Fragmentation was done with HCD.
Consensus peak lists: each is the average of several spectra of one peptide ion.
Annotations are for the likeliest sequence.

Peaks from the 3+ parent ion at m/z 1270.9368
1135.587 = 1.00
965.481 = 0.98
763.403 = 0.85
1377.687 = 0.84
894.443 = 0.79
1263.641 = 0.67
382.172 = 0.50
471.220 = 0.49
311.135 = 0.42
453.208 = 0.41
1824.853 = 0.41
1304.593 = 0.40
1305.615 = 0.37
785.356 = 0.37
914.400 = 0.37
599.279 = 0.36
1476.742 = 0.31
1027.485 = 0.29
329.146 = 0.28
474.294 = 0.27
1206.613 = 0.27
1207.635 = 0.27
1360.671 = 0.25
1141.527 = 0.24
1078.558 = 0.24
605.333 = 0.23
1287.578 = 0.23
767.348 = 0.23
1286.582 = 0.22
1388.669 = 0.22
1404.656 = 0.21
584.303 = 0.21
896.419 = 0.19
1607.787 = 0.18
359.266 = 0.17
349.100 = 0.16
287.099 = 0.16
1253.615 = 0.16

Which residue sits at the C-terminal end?
It is lysine (K).

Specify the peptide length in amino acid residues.
Number of residues: 36.

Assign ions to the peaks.
1135.587 = y11 | 965.481 = y9 | 763.403 = y7 | 1377.687 = y14 | 894.443 = y8 | 1263.641 = y13 | 382.172 = b4-H2O | 471.220 = b5 | 311.135 = b3-H2O | 453.208 = b5-H2O | 1824.853 = y18 | 1304.593 = b11 | 1305.615 = b11 isotope | 785.356 = b7 | 914.400 = b8 | 599.279 = b6 | 1476.742 = y15 | 1027.485 = b9 | 329.146 = b3 | 474.294 = y4 | 1206.613 = y12 | 1207.635 = y12 isotope | 1360.671 = y14-NH3 | 1141.527 = b10 | 1078.558 = y10 | 605.333 = y5 | 1287.578 = b11-H2O isotope | 767.348 = b7-H2O | 1286.582 = b11-H2O | 1607.787 = y16 | 359.266 = y3 | 349.100 = internal GC[Carbamidomethyl]M | 287.099 = internal DGN

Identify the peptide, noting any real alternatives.
EAQAAQWELNYVALDGNIGC[Carbamidomethyl]MVNGAGLAMGTMDIVK
How sure: 99%

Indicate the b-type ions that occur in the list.
b3, b5, b6, b7, b8, b9, b10 and b11.

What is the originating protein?
Succinate--CoA ligase [ADP-forming] subunit beta (sucC, P0A836), residues 242 to 277.

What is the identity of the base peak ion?
Ion: y11. m/z: 1135.587. Corresponds to the last 11 residues (GLAMGTMDIVK), charge 1+.